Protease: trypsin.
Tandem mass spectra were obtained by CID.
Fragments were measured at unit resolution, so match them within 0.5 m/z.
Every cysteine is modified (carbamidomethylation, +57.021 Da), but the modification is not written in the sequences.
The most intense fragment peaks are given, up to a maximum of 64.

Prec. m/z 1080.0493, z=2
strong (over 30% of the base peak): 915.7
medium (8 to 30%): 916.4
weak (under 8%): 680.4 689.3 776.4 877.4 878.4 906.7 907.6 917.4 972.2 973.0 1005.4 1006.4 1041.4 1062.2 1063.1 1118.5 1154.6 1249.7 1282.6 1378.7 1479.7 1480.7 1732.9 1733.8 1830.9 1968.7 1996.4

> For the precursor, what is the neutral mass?
The calculation (m/z − 1.00728) × 2 returns 2158.084 Da.

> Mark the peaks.
689.3 -> y(6) | 776.4 -> y(7) | 877.4 -> y(8) | 1005.4 -> y(9) | 1479.7 -> y(13) | 915.7 -> y(17)^2+ | 972.2 -> y(18)^2+ | 680.4 -> b(7) | 1041.4 -> b(10) | 1154.6 -> b(11) | 1282.6 -> b(12) | 906.7 -> y(17)-H2O^2+ | 878.4 -> y(8) isotope | 1006.4 -> y(9) isotope | 1480.7 -> y(13) isotope

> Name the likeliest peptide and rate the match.
DTLPPGVTEMLQTSSNELVK (99%)